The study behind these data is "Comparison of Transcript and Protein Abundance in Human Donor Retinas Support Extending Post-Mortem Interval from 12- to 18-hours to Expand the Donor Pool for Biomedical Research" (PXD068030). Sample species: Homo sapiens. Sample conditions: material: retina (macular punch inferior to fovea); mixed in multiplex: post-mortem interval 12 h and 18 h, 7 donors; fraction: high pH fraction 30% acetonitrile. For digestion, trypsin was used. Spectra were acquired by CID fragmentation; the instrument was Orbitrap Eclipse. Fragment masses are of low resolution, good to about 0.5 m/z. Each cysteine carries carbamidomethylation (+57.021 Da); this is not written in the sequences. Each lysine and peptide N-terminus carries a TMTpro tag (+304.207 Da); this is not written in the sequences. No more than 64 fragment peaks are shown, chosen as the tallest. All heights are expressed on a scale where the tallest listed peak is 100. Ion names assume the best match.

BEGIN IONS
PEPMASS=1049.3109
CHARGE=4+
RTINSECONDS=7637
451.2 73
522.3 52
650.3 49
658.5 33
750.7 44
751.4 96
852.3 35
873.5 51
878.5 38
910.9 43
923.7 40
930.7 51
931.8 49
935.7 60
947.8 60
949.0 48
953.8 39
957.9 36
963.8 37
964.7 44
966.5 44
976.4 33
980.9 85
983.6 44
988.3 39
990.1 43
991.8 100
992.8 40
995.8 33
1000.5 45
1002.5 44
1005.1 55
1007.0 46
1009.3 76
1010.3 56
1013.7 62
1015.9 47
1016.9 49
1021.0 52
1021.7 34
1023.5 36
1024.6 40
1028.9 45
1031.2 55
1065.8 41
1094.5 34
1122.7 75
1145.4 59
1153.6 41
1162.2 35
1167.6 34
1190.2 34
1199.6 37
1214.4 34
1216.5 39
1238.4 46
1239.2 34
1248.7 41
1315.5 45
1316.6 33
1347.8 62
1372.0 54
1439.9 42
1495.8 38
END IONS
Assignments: 451.2 [y1]; 522.3 [y2]; 650.3 [y4]; 878.5 [y6]; 991.8 [y7]; 992.8 [y7 iso1]; 1009.3 [b17²⁺]; 1065.8 [b18²⁺]; 1122.7 [y8]; 1153.6 [y19²⁺]; 1216.5 [b9]; 1372.0 [b24²⁺]; 1439.9 [y25²⁺]
Ranking:
1) YFVSSGSIAVNADSSVQLLAEEAVTLDMLDLGAAK as its M+1 isotope, probability 75%
2) YFVSSGSIAVN[Deamidated]ADSSVQLLAEEAVTLDMLDLGAAK, probability 10%
Source protein: ATP synthase F(1) complex subunit delta, mitochondrial (ATP5F1D, P30049)
Location: 97-131
Neutral mass: 4193.214 Da (M+1 peak)